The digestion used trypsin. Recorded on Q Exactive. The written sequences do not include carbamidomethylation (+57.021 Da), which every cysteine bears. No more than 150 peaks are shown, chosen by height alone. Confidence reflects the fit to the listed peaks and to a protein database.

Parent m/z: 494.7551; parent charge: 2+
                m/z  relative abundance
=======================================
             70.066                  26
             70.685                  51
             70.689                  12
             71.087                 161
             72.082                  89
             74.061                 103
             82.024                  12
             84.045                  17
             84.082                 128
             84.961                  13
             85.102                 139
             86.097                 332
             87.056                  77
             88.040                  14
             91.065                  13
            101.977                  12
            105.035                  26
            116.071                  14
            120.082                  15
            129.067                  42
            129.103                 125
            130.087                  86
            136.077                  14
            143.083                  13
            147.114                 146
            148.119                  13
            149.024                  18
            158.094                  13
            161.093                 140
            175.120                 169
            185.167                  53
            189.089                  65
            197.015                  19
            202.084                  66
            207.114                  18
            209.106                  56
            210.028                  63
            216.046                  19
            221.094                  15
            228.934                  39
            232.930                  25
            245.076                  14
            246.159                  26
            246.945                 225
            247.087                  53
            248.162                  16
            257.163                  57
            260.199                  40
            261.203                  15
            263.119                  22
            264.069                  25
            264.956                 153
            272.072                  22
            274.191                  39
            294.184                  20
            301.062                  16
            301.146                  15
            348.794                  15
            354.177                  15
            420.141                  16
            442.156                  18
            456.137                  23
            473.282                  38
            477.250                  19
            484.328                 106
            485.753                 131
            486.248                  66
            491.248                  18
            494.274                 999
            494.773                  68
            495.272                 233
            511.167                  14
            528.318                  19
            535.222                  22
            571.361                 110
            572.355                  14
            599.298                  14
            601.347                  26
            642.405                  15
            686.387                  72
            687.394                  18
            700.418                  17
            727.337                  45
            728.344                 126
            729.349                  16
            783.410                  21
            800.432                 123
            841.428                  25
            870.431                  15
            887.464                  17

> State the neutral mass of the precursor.
Computed: 987.496 Da. Method: (m/z − 1.00728) × 2.

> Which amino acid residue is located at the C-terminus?
Residue: arginine (R).

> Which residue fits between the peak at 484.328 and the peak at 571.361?
It works out to 87.033, which fits serine (S) (residue mass 87.032).

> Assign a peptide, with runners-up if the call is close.
TSNDSPIVR
Estimated probability: 99%

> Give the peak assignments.
70.066 -> imm. P | 72.082 -> imm. V | 74.061 -> a1 | 86.097 -> imm. L/I | 87.056 -> imm. N | 88.040 -> imm. D | 158.094 -> y1-NH3 | 161.093 -> a2 | 175.120 -> y1 | 189.089 -> b2 | 257.163 -> y2-NH3 | 274.191 -> y2 | 484.328 -> y4 | 485.753 -> precursor-H2O++ | 486.248 -> precursor-NH3++ | 571.361 -> y5 | 686.387 -> y6 | 687.394 -> y6 iso1 | 783.410 -> y7-NH3 | 800.432 -> y7 | 870.431 -> y8-NH3 | 887.464 -> y8